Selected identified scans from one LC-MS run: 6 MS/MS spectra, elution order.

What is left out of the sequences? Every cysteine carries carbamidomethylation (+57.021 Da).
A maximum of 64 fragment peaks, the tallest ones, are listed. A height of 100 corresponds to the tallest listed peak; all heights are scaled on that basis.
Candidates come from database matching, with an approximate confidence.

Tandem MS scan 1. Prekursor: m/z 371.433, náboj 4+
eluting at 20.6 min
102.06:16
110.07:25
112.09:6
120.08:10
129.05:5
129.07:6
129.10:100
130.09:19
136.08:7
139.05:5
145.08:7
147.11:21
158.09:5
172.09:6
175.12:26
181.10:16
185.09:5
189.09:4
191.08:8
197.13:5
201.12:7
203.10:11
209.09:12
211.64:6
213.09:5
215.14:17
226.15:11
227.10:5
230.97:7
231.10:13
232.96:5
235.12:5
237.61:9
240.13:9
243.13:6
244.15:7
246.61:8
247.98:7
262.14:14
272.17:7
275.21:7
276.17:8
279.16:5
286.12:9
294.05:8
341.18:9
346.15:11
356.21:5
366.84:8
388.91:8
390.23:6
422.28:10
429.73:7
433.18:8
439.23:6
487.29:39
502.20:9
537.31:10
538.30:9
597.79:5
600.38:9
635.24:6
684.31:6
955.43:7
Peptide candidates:
1. EPHSSDTELPKDK | confident, 99%
Identified fragments:
- 102.06: a_1
- 110.07: Imm-H
- 129.10: y_1-H2O
- 130.09: y_1-NH3
- 147.11: y_1
- 209.09: b_2-H2O
- 227.10: b_2
- 244.15: y_4²⁺
- 262.14: y_2
- 341.18: internal PKD
- 346.15: b_3-H2O
- 356.21: y_6-H2O²⁺
- 390.23: y_3
- 433.18: b_4-H2O
- 487.29: y_4
- 600.38: y_5
- 635.24: b_6-H2O

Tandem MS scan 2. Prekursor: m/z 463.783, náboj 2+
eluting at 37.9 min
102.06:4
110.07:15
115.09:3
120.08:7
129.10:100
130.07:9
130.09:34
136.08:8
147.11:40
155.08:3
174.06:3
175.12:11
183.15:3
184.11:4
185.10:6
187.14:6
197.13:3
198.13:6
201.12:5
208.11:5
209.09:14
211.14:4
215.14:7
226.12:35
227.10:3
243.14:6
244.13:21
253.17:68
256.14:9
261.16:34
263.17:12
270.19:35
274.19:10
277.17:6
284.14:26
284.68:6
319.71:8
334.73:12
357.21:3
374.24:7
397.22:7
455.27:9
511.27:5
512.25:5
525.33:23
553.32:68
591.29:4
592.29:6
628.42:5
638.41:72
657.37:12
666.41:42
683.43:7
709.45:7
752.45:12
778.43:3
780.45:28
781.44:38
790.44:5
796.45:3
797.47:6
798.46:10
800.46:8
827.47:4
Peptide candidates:
1. IRPWINK | confident, 99%
Identified fragments:
- 129.10: y_1-H2O
- 130.09: y_1-NH3
- 147.11: y_1
- 243.14: y_2-H2O
- 244.13: y_2-NH3
- 253.17: b_2-NH3
- 256.14: internal PW-CO
- 261.16: y_2
- 270.19: b_2
- 277.17: b_4²⁺
- 284.14: internal PW
- 357.21: y_3-NH3
- 374.24: y_3
- 397.22: internal PWI
- 455.27: parent-NH3²⁺
- 511.27: internal PWIN
- 525.33: a_4
- 553.32: b_4
- 638.41: a_5
- 657.37: y_5
- 666.41: b_5
- 752.45: a_6
- 780.45: b_6
- 796.45: y_6-NH3

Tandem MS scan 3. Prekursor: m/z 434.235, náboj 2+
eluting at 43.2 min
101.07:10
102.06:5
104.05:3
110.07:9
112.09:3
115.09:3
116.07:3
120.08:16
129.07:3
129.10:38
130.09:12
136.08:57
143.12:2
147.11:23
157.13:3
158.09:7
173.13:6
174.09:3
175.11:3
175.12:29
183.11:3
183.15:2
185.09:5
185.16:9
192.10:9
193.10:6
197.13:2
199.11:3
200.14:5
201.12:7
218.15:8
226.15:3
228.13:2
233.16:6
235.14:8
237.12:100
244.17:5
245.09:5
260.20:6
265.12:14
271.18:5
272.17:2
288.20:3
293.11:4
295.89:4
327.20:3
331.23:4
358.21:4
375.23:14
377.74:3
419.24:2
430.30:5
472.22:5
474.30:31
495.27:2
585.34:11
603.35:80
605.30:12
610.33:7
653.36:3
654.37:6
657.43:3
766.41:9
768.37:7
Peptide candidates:
1. TYEVSLR | confident, 99%
Identified fragments:
- 102.06: Imm-E
- 112.09: Imm-R-NH3
- 136.08: Imm-Y
- 158.09: y_1-NH3
- 173.13: internal SL-CO
- 175.12: y_1
- 183.11: internal SL-H2O
- 201.12: internal SL
- 237.12: a_2
- 265.12: b_2
- 271.18: y_2-NH3
- 288.20: y_2
- 293.11: internal YE
- 375.23: y_3
- 474.30: y_4
- 585.34: y_5-H2O
- 603.35: y_5
- 766.41: y_6

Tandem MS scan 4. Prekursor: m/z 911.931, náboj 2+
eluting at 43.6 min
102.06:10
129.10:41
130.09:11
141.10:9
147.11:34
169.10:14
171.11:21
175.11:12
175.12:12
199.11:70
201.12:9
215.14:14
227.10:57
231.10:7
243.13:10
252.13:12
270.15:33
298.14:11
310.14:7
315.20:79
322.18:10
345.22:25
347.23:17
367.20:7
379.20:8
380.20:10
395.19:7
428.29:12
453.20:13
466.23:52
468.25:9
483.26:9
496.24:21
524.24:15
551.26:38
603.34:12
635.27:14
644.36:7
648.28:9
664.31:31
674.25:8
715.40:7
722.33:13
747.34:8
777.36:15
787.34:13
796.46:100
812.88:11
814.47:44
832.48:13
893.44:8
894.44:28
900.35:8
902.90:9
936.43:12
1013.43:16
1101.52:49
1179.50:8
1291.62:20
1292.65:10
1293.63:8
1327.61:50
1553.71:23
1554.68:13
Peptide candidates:
1. TPAPEPEPCEASELPAK | confident, 99%
Identified fragments:
- 102.06: Imm-E
- 129.10: y_1-H2O
- 130.09: y_1-NH3
- 141.10: internal PA-CO
- 147.11: y_1
- 169.10: internal PA
- 171.11: a_2
- 199.11: b_2
- 201.12: y_2-NH3
- 215.14: internal EL-CO
- 227.10: internal PE
- 243.13: internal EL
- 252.13: b_3-H2O
- 270.15: b_3
- 298.14: internal APE
- 315.20: y_3
- 367.20: b_4
- 395.19: internal PAPE
- 428.29: y_4
- 453.20: internal PEPE
- 468.25: a_5
- 496.24: b_5
- 551.26: y_10²⁺
- 644.36: y_6
- 664.31: y_12²⁺
- 674.25: internal PCEASE
- 715.40: y_7
- 722.33: b_7
- 777.36: y_14²⁺
- 812.88: y_15²⁺
- 1101.52: y_10
- 1179.50: b_11
- 1327.61: y_12
- 1553.71: y_14

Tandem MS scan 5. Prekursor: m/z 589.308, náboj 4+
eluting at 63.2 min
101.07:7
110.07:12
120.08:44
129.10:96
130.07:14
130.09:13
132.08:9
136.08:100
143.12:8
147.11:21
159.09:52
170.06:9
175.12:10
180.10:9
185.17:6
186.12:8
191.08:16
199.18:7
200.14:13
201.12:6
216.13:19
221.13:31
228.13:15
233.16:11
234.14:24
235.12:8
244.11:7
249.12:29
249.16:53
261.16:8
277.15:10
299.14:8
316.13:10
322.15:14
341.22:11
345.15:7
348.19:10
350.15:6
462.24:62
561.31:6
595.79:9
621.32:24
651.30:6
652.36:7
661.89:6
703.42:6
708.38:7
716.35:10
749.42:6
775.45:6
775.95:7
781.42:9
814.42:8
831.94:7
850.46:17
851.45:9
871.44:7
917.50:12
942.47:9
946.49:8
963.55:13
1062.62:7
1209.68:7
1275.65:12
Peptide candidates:
1. IYWGTATTGKPHVAYFVPMSK | confident, 99%
Identified fragments:
- 110.07: Imm-H
- 120.08: Imm-F
- 129.10: y_1-H2O
- 130.09: y_1-NH3
- 136.08: Imm-Y
- 147.11: y_1
- 159.09: Imm-W
- 186.12: internal GK
- 216.13: y_2-H2O
- 234.14: y_2
- 235.12: internal PH
- 244.11: internal WG
- 249.16: a_2
- 277.15: b_2
- 316.13: internal PMS
- 322.15: internal YW-CO
- 345.15: internal WGT
- 350.15: internal YW
- 462.24: y_4
- 561.31: y_5
- 708.38: y_6
- 781.42: y_14²⁺
- 831.94: y_15²⁺
- 871.44: y_7
- 942.47: y_8
- 946.49: y_18²⁺
- 1275.65: y_11

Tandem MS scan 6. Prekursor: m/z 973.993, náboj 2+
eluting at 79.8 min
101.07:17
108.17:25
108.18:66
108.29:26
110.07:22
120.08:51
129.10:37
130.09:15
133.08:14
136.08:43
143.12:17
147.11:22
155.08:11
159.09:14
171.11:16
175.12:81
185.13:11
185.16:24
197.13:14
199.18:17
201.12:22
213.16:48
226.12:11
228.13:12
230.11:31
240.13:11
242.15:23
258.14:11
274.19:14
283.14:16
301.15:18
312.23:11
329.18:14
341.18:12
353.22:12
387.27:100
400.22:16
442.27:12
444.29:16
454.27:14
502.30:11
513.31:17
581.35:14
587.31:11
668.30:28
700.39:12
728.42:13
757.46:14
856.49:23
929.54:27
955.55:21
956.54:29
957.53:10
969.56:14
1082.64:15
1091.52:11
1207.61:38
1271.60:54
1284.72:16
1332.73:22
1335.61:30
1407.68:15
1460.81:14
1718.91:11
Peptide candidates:
1. VIVTGAAPM[Oxidation]STSVM[Oxidation]TFFR | fairly confident, 90%
Identified fragments:
- 120.08: Imm-F
- 175.12: y_1
- 185.16: a_2
- 213.16: b_2
- 312.23: b_3
- 668.30: y_11²⁺
- 1091.52: y_9
- 1271.60: y_11-CH4SO
- 1335.61: y_11

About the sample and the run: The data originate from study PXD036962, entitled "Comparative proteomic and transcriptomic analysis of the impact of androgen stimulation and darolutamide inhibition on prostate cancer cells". The origin of the sample is Homo sapiens. Recorded for this sample: strain: VCaP; material: prostate cancer cell line. Digested with trypsin. Mass spectrometer Q Exactive Plus, fragmentation HCD.